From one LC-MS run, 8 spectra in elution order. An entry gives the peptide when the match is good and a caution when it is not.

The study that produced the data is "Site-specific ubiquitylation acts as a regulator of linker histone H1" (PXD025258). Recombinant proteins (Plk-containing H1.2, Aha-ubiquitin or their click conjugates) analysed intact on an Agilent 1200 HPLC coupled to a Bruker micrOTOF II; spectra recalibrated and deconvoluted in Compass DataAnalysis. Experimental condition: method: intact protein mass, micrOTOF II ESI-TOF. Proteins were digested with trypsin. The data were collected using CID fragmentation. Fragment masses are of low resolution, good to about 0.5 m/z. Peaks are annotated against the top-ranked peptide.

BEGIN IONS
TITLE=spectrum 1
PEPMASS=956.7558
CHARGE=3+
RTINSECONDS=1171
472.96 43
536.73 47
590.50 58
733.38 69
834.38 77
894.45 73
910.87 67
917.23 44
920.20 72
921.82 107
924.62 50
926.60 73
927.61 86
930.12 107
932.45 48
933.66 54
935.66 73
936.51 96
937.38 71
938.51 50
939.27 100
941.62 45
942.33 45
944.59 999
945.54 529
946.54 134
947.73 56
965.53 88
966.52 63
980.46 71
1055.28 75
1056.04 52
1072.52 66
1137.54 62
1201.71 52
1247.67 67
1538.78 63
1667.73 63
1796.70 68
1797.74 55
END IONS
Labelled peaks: 590.50 y5, 944.59 y8 +PQE, 472.96 y8++, 1072.52 y9 +K, 1201.71 y10 +E, 1247.67 b12, 1538.78 b14 +C[Carbamidomethyl]M, 1667.73 b15 +E, 834.38 b15++, 1796.70 b16 +E, 926.60 y8-H2O, 927.61 y8-NH3, 939.27 y16-NH3++, 921.82 y24-H2O+++, 945.54 y8 13C, 1797.74 b16 13C
Top hit: SNDDLDVSESKGC[Carbamidomethyl]MEEKPQEVQTSR, 0.90

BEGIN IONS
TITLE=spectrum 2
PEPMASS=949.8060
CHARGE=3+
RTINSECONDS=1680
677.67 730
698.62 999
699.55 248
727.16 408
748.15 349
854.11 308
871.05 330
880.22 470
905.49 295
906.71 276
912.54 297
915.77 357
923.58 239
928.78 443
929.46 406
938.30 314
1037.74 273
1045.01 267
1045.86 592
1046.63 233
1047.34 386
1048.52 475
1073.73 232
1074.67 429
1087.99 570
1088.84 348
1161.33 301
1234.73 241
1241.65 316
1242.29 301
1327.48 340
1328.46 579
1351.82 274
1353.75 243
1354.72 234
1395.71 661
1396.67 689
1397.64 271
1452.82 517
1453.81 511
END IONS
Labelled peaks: 1395.71 y11, 748.15 y12++ +V, 912.54 y23+++, 1353.75 b12, 677.67 b12++, 1452.82 b13 +V, 727.16 b13++, 1354.72 b12 13C, 1396.67 y11 13C, 1453.81 b13 13C
Top hit: IPGIHHILEVEDVPFTDM[Oxidation]HDIFEK, 0.60

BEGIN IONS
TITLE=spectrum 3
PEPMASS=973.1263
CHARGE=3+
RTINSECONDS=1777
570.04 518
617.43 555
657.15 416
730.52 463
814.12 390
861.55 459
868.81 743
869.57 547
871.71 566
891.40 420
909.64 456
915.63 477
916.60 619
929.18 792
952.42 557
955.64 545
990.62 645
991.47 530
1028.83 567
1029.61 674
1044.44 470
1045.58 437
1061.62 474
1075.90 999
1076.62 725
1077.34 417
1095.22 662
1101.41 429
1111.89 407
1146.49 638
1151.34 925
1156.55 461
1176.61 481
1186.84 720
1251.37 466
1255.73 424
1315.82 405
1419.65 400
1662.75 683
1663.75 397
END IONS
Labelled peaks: 617.43 y5, 730.52 y6 +L, 861.55 y7 +M, 990.62 y8 +E, 1061.62 y9 +A, 1176.61 y10 +D, 1419.65 y12 +QD, 1662.75 y15 +GAD, 1156.55 b10, 1255.73 b11 +V, 657.15 b12++ +G, 814.12 b15++ +ADQ, 871.71 b16++ +D, 929.18 b17++ +D, 1151.34 b21++, 1186.84 b22++ +A, 1251.37 b23++ +E, 1315.82 b24++ +E, 1663.75 y15 13C
Top hit: ALDREHFTSVVGADQDDAEMLAEELR, 0.99

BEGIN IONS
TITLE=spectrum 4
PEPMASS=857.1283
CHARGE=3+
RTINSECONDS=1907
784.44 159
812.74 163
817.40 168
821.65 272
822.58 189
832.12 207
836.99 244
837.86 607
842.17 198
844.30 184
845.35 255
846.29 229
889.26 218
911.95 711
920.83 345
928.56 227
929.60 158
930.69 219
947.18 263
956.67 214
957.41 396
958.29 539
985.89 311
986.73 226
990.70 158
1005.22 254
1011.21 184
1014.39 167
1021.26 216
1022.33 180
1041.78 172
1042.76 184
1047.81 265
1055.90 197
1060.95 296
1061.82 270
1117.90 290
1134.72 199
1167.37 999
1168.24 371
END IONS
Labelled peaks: 928.56 y8, 1041.78 y9 +L, 889.26 y15++, 1117.90 y20++, 1167.37 y21++ +V, 821.65 b15++, 929.60 y8 13C
Top hit: HVVITGGEPC[Carbamidomethyl]IHDLLPLTDLLEK, 0.90

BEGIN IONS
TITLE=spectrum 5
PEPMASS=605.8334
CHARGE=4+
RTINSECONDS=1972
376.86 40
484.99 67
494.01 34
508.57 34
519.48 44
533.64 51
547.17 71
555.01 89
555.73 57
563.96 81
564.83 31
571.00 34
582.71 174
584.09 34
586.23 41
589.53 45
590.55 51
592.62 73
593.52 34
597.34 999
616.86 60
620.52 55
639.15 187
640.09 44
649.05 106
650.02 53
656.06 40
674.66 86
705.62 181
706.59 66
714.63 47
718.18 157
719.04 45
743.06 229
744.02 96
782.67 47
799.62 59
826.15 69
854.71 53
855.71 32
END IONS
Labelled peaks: 582.71 y11++, 639.15 y12++ +I, 674.66 y13++ +A, 718.18 y14++ +S, 782.67 y15++ +E, 826.15 y16++ +S, 854.71 y17++ +G, 563.96 b12-H2O++
Top hit: RPMAVGTGSESAIAEALLAHLGLR, 0.90

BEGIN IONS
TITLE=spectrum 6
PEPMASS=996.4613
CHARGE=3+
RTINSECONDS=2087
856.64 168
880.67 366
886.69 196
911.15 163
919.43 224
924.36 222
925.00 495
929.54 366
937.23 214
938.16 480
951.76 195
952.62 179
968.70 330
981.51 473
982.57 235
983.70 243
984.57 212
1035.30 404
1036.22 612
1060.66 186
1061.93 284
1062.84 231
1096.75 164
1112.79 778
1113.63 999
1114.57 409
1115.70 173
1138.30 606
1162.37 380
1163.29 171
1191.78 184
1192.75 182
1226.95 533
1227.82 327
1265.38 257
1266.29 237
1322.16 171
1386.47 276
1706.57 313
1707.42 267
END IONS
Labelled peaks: 1113.63 y10, 968.70 y17++, 1060.66 y19++ +IA, 981.51 b9, 856.64 b16++, 938.16 b17++ +Y, 982.57 b9 13C, 1114.57 y10 13C
Top hit: GVNDFTYAIAC[Carbamidomethyl]AAENNYPDDPNTTLIK, 0.60

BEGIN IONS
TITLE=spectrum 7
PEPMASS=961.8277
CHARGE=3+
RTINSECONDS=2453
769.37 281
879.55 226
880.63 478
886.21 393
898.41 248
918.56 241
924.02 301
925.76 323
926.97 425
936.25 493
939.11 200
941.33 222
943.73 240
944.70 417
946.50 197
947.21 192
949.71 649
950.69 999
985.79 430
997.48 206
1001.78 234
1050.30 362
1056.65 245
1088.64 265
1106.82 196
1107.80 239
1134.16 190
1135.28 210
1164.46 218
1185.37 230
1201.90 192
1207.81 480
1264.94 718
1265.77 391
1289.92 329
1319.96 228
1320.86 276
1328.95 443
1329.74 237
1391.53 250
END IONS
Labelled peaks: 949.71 y16++, 1056.65 y18++ +TI, 1164.46 y20++ +NT, 1207.81 y21++ +S, 1264.94 y22++ +N, 1328.95 y23++ +Q, 886.21 y23+++
Top hit: LNQNSNTTILLISHDLQMLSQWADK, 0.90

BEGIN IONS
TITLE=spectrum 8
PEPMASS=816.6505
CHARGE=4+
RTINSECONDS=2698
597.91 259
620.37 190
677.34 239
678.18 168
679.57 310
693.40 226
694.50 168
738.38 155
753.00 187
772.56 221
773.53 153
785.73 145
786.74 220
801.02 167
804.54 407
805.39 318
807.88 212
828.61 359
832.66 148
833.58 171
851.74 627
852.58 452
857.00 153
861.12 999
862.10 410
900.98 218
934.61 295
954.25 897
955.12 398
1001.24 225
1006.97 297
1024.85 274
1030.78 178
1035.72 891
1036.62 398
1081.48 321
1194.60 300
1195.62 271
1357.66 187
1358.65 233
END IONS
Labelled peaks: 620.37 y5, 677.34 y6 +G, 805.39 y7 +Q, 832.66 y14++, 861.12 y15++ +G, 954.25 y16++ +W, 1035.72 y17++ +Y, 738.38 b8, 1081.48 b11 +LDD, 1194.60 b12 +I, 597.91 b12++, 1357.66 b13 +Y, 772.56 b14++ +W, 801.02 b15++ +G, 1195.62 b12 13C
Top hit: NPALEAAALDDIYWGC[Carbamidomethyl]VQQTLEQGFNIAR, 0.90